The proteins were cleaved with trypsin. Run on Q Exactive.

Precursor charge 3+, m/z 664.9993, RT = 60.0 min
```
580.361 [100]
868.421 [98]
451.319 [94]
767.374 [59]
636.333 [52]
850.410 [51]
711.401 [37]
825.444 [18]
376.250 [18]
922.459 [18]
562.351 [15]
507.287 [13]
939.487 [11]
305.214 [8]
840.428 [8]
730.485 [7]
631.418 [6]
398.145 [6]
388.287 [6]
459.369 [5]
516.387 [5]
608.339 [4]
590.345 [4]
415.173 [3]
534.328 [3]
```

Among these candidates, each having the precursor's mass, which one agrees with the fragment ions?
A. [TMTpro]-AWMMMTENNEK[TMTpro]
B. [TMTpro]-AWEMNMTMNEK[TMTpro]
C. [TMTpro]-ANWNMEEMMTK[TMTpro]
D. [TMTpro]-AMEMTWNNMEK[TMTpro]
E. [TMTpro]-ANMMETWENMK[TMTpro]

Choice D, [TMTpro]-AMEMTWNNMEK[TMTpro].

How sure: firm
Marked peaks:
mz,ion
451.319,y1 +K[TMTpro]
580.361,y2 +E
711.401,y3 +M
825.444,y4 +N
939.487,y5 +N
376.250,b1 +[TMTpro]-A
507.287,b2 +M
636.333,b3 +E
767.374,b4 +M
868.421,b5 +T
562.351,y2-H2O
922.459,y5-NH3
850.410,b5-H2O
608.339,a3
840.428,a5
415.173,WNN internal
305.214,whole tag